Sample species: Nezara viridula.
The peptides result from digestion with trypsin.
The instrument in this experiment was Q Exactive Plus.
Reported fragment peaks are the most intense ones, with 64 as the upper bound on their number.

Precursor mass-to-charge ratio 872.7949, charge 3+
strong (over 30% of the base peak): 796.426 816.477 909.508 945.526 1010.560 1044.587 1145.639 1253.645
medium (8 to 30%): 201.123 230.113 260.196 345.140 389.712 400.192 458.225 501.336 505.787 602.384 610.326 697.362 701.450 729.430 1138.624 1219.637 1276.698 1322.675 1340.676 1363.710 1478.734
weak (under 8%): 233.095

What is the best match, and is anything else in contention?
1. RNEPLSVLTQDSMTVEDVTQLLK	strong

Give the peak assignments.
y8+: 945.53
b7+: 796.43
b8+: 909.51
y10+: 1145.64
y9+: 1044.59
y7+: 816.48
b11+: 1253.65
b9+: 1010.56
b6+: 697.36
b5+: 610.33
y5+: 602.38
internal-TQ: 230.11
b12+: 1340.68
y6+: 701.45
internal-LTQD: 458.23
y12+: 1363.71
y13+: 1478.73
b3+: 400.19
b10+: 1138.62
internal-LS: 201.12
b12-H2O+: 1322.68
b9++: 505.79
internal-TQD: 345.14
b7-H2O++: 389.71
y2+: 260.20
y4+: 501.34
internal-MT: 233.10